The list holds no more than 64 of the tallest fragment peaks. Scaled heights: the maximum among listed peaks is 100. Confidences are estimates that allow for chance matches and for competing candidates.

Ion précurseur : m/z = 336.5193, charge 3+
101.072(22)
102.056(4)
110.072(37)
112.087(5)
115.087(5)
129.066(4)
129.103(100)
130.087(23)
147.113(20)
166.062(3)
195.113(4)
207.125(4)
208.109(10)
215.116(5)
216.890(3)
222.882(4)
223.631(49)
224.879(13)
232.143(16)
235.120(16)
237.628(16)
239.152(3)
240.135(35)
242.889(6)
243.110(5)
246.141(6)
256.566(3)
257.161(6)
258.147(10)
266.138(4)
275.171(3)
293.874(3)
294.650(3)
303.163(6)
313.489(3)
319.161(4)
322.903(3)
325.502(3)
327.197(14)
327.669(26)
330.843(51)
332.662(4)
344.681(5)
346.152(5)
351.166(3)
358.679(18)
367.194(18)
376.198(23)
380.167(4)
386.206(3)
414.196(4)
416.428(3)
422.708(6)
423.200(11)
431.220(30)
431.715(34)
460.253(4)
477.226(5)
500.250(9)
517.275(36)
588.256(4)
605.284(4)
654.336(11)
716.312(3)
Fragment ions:
immonium Q	101.072
immonium H	110.072
y1-H2O	129.103
y1-NH3	130.087
y1	147.113
int. PH-CO	207.125
int. PH	235.120
b4-NH3²⁺	237.628
b2-H2O	239.152
b2-NH3	240.135
int. GGQ	243.110
b4²⁺	246.141
b2	257.161
y2-NH3	258.147
b5-NH3²⁺	266.138
y2	275.171
b6-NH3²⁺	294.650
b6²⁺	303.163
y6-NH3²⁺	319.161
y6²⁺	327.669
precursor-NH3³⁺	330.843
b7-NH3²⁺	358.679
b7²⁺	367.194
y7²⁺	376.198
int. HGGQ	380.167
y3-NH3	386.206
b8-NH3²⁺	422.708
b8²⁺	431.220
y8-NH3²⁺	431.715
y4	460.253
int. PHGGQ	477.226
y5-NH3	500.250
y5	517.275
int. PHGGQQ	605.284
y6	654.336
Suggested sequence: KQPHGGQQK
Estimated probability: 0.99
PTMs: none | Chemical formula: C42H70N16O13 | Intensity explained: 75% | Organism: Homo sapiens | Measured neutral mass: 1006.536 Da

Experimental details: This one is from Homo sapiens. Conditions of this sample: material: cell line; clinical group: cervical cancer; strain: ME180. The enzyme used for digestion was trypsin. The experiment used HCD for fragmentation.